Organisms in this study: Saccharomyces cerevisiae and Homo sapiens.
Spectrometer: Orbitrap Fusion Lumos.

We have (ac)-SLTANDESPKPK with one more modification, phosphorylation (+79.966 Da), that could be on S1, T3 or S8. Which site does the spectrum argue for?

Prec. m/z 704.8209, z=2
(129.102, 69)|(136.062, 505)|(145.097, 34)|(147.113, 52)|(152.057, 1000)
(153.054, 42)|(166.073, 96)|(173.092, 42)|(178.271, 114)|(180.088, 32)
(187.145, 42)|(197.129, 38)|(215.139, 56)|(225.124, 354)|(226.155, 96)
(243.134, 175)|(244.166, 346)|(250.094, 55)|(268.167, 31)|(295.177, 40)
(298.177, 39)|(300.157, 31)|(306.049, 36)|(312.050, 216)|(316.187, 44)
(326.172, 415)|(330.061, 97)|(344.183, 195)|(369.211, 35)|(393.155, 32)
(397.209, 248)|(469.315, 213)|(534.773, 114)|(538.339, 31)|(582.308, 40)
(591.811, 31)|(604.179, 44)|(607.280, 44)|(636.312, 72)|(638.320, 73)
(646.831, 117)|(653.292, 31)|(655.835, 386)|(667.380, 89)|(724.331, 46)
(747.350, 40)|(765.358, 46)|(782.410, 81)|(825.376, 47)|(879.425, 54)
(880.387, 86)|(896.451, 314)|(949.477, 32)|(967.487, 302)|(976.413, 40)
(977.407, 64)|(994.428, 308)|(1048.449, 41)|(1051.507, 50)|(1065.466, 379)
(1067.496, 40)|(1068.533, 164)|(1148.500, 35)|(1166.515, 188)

The assignment to S8 agrees with b3 at 344.183, y8 at 994.428 and y9 at 1065.466, while the assignment to T3 does not. It is S8, and not S1, that fits b3 at 344.183, y8 at 994.428 and y9 at 1065.466. The modification lies on S8, hence (ac)-SLTANDES(ph)PKPK.

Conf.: almost certain
Assignments:
mz,ion
129.102,y1-H2O
145.097,TA-CO internal
147.113,y1
173.092,TA internal
215.139,a2
225.124,b2-H2O
226.155,y2-H2O
243.134,b2
244.166,y2
316.187,a3
326.172,b3-H2O
344.183,b3
393.155,S(ph)PK internal
397.209,b4-H2O
469.315,y4
534.773,y10-H3PO4^2+
538.339,y5-H3PO4
636.312,y5
655.835,parent-H3PO4^2+
667.380,y6-H3PO4
747.350,y6-H2O
765.358,y6
782.410,y7-H3PO4
880.387,y7
896.451,y8-H3PO4
967.487,y9-H3PO4
976.413,y8-H2O
977.407,y8-NH3
994.428,y8
1065.466,y9
1067.496,b10-H3PO4
1068.533,y10-H3PO4
1148.500,y10-H2O
1166.515,y10